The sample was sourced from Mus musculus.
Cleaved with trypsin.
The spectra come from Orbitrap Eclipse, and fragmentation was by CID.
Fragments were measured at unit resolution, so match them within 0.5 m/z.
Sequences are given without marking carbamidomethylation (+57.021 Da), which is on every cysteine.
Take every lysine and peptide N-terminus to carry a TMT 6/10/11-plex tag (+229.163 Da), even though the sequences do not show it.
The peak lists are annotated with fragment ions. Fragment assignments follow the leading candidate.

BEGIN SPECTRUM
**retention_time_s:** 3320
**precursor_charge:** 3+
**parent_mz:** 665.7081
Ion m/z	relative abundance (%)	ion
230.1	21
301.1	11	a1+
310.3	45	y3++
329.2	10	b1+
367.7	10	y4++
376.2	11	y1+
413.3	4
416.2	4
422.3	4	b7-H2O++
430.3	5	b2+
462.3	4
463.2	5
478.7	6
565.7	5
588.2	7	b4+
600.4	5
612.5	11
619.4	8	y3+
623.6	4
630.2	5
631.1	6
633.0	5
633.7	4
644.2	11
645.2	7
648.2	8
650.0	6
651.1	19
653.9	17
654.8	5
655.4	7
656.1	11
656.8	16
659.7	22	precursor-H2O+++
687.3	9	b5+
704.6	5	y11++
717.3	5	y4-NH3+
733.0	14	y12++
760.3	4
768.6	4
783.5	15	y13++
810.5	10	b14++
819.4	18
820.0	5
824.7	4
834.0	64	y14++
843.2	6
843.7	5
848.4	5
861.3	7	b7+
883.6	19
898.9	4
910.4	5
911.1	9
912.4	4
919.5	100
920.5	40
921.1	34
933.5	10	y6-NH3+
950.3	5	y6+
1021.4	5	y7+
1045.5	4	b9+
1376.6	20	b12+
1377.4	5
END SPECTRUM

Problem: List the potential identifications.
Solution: VTTGVSSIASEDSRK 0.99